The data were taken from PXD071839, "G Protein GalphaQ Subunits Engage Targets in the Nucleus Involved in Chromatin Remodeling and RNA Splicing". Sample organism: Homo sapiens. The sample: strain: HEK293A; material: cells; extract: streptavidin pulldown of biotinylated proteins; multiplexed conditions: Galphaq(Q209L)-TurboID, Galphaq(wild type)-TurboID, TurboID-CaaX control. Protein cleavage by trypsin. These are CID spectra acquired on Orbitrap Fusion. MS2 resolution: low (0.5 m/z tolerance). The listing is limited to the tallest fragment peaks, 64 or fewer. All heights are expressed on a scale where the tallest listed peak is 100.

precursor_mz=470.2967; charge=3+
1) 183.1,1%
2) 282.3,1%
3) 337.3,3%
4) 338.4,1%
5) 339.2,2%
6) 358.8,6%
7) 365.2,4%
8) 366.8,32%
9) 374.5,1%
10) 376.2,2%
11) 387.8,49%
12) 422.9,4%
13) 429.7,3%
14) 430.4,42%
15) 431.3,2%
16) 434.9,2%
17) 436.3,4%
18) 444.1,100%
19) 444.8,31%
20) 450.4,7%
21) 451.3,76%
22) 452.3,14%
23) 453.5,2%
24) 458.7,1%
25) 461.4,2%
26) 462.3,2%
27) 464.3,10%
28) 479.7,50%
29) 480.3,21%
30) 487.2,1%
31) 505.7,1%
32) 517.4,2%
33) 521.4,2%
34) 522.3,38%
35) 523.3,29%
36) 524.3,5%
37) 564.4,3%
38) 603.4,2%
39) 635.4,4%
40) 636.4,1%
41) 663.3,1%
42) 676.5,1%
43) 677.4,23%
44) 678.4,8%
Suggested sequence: (+304.21)-AFPGPLAK(+304.21) (0.99)
PTMs: a TMTpro tag on the N-terminus and a TMTpro tag on K8
Chemical formula: C55[13C]14H111N11[15N]4O15
Calculated monoisotopic mass: 1407.8735 Da
Bonds covered: 4 of 7
From protein: Protein transport protein Sec16A (SEC16A, O15027)
Species: Homo sapiens
Neutral mass: 1407.868 Da
Stretches of unproven order: A1-G4
Interpreted peaks:
444.1,y6 2+ or b6 2+
451.3,y1
479.7,b7 2+
387.8,b5 2+
522.3,y2
366.8,y4 2+
677.4,b4
452.3,y1 iso1
464.3,parent-H2O 3+
678.4,b4 iso1
635.4,y3
636.4,y3 iso1